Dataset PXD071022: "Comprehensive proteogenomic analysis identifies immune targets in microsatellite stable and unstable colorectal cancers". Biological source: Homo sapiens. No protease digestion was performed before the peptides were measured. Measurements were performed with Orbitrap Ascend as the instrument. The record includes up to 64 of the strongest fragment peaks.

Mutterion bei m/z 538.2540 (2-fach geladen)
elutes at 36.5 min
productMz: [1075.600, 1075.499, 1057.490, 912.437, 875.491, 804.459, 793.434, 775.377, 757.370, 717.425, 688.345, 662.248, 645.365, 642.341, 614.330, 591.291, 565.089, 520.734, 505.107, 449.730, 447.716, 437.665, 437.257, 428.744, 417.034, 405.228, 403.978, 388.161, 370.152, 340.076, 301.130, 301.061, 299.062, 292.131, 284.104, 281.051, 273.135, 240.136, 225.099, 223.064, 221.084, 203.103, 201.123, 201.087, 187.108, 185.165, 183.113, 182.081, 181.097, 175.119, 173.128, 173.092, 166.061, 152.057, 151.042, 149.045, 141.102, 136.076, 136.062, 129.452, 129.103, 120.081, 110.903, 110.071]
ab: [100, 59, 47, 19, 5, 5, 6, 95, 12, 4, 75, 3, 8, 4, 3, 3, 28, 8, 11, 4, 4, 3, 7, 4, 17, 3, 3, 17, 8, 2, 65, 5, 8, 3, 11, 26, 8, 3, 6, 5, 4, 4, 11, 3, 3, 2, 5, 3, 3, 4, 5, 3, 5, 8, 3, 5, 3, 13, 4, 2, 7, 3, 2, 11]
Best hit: YHSPADRVM
Reliability: 99%
Modified residues: none | Matched intensity: 48% | Bond coverage: 5 of 8 | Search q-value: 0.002 | Residues the ladder does not order: A5-D6, R7-M9
Explained peaks: 110.07 immonium H; 136.08 immonium Y; 225.10 internal HS; 273.14 a2; 301.13 b2; 370.15 b3-H2O; 388.16 b3; 405.23 y3; 447.72 y8-H2O++; 591.29 y5; 688.35 y6; 757.37 y7-H2O; 775.38 y7; 912.44 y8; 1075.50 precursor